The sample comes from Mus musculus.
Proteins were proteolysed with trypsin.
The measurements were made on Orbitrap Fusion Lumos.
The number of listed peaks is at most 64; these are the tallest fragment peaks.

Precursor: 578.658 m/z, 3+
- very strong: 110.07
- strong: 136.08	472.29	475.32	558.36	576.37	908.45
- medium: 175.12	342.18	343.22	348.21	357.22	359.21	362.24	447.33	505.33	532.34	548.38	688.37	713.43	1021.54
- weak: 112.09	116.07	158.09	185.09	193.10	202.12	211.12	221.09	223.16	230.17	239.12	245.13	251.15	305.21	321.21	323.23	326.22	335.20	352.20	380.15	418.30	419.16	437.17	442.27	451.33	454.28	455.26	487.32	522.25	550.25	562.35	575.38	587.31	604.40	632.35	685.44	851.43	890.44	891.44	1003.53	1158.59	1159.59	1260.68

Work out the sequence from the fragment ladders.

The precursor has m/z 578.658 and charge 3+, which gives a neutral mass of 1732.952 Da.

Starting from water plus a proton (19.018), the y series reads from the C-terminus:
y1 175.12: +156.10 = R
y3 359.21: +184.09 = tentatively P + S, order unknown
y4 472.29: +113.08 = L/I
y5 587.31: +115.02 = D
y6 688.37: +101.06 = T
y7 851.43: +163.06 = Y
y8 908.45: +57.02 = G
y9 1021.54: +113.09 = L/I
y10 1158.59: +137.05 = H
Last y ion to MH+: 575.37 = a stretch of undetermined residues

We read the b series from the N-terminus, starting from a proton (1.007):
b1 362.24: +361.23 = G with the terminal +304.21
b2 475.32: +113.08 = L/I
b3 576.37: +101.05 = T
b4 713.43: +137.06 = H

Partial sequence: (+304.21)-GLTHLGYTDL<gap 184.09>R. L stands for leucine or isoleucine, which have the same mass.

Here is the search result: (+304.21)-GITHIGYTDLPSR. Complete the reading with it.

Gap 184.09 -> PS (184.085)
The whole peptide comes to 1732.943 Da, against 1732.952 measured.

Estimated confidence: firm
Fragment assignments:
- immonium H, 110.07
- b_3, 576.37
- y_4, 472.29
- y_8, 908.45
- b_2, 475.32
- immonium Y, 136.08
- b_3-H2O, 558.36
- y_3-NH3, 342.18
- b_1, 362.24
- b_4++, 357.22
- y_9, 1021.54
- y_3, 359.21
- y_1, 175.12
- b_4, 713.43
- a_2, 447.33
- y_6, 688.37
- b_4-H2O++, 348.21
- a_3, 548.38
- y_7, 851.43
- a_4, 685.44
- int(HI-CO), 223.16
- y_5, 587.31
- y_4-NH3, 455.26
- int(GY-CO), 193.10
- int(GY), 221.09
- intact tag, 305.21
- b_6++, 442.27
- int(TH-CO), 211.12
- y_2-NH3, 245.13
- int(PS), 185.09
- int(TH), 239.12
- int(GYTD), 437.17
- y_1-NH3, 158.09
- y_10 M+1, 1159.59
- int(HI), 251.15
- y_8-H2O, 890.44
- y_10, 1158.59
- immonium R-NH3, 112.09
- y_4-H2O, 454.28
- int(YTD), 380.15
- y_9-H2O, 1003.53